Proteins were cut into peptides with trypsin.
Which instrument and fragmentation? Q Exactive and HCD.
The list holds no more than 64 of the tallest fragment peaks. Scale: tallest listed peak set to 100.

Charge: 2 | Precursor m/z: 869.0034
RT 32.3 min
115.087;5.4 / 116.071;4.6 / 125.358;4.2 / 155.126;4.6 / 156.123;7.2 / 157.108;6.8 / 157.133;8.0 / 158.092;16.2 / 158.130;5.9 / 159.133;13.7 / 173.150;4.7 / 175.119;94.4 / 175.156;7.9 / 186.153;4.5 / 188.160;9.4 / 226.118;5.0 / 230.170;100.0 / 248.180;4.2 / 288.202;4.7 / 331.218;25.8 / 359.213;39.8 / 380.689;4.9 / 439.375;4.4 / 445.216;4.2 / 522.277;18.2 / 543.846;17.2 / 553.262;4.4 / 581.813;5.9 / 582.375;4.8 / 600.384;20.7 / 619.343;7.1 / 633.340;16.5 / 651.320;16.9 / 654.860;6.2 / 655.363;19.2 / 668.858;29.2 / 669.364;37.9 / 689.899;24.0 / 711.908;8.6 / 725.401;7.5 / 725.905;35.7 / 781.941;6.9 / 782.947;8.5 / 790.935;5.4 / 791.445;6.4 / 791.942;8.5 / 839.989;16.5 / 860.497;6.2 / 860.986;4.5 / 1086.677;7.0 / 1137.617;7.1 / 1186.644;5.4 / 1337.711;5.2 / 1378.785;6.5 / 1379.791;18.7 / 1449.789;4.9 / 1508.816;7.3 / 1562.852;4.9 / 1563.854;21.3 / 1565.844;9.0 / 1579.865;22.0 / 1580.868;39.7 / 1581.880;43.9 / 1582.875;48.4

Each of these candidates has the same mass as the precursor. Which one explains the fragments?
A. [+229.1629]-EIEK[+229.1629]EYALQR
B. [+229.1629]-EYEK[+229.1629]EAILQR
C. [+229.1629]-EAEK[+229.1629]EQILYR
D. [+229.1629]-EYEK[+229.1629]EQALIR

Best fit: D
Matches among the b and y ions: 6 for A, 12 for B, 6 for C and 17 for D.

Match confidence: 99%
Explained peaks: 157.108: y1-H2O+, 158.092: y1-NH3+, 175.119: y1+, 230.170: tag ion, 288.202: y2+, 331.218: a1+, 359.213: b1+, 522.277: b2+, 543.846: y7++, 600.384: y5+, 633.340: b6++, 651.320: b3+, 668.858: b7++, 669.364: b7++ M+1, 689.899: y9++, 725.401: b8++, 781.941: b9++, 860.497: precursor-NH3++, 1086.677: y7+, 1137.617: b5+, 1378.785: y9+, 1449.789: b8+, 1562.852: b9+